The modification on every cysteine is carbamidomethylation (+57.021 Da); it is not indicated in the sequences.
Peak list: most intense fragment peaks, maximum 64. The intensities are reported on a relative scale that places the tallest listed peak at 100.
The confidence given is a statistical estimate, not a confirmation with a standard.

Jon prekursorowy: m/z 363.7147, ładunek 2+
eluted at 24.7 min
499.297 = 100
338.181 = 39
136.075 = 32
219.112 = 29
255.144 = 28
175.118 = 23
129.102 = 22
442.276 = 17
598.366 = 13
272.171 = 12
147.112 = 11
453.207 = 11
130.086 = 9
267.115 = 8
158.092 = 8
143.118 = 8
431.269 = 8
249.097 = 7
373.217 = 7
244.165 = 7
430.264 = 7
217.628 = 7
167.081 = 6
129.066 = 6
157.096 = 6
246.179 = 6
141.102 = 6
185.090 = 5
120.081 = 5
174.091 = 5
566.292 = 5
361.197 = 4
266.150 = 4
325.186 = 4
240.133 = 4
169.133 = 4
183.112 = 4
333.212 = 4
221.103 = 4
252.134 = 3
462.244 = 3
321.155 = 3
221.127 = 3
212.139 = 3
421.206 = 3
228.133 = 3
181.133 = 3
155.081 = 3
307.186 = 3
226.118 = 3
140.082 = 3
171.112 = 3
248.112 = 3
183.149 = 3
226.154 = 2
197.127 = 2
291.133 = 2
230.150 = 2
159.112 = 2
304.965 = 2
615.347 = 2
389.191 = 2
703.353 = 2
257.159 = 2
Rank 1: GAVGGLPR
Reliability: 98%
Molecular formula: C31H55N11O9
Mass error: -4.9 ppm
Explained intensity: 38%
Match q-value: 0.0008
Neutral mass: 725.415 Da
Peak labels:
mz,ion
129.066,b2
158.092,y1-NH3
175.118,y1
228.133,b3
255.144,y2-NH3
272.171,y2
325.186,int. GGLP
442.276,y4
499.297,y5
598.366,y6

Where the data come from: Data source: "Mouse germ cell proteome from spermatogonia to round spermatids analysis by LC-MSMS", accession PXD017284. Sample organism: Mus musculus. Experimental condition: material: male germ cells; fraction: fraction 3. Proteolysis: trypsin. The instrument was Q Exactive HF, and the fragmentation method was HCD.